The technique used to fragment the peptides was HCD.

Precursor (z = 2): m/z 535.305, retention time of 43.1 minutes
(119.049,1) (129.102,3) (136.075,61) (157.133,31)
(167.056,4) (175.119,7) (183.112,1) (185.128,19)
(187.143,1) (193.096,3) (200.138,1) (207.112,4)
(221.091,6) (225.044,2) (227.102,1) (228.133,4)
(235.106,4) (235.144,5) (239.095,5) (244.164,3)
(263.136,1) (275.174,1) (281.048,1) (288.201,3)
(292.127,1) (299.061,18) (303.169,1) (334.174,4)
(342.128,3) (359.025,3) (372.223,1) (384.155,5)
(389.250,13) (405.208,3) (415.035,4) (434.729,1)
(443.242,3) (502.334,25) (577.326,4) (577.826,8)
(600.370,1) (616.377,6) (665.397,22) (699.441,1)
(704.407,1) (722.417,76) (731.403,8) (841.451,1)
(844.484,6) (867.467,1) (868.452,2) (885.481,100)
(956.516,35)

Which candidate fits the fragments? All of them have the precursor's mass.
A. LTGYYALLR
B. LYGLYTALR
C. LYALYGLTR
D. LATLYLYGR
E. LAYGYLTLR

The answer is LAYGYLTLR, option E.

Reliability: 0.99
Annotation:
885.481	y7
722.417	y6
136.075	immonium Y
956.516	y8
157.133	a2
502.334	y4
665.397	y5
185.128	b2
389.250	y3
175.119	y1
221.091	internal-YG
384.155	internal-YGY
207.112	internal-AY-28
235.106	internal-AY
334.174	internal-GYL
443.242	y7^2
405.208	b4
288.201	y2
193.096	internal-YG-28
868.452	y7-17
434.729	y7-17^2
372.223	y3-17
867.467	y7-18
704.407	y6-18
292.127	internal-AYG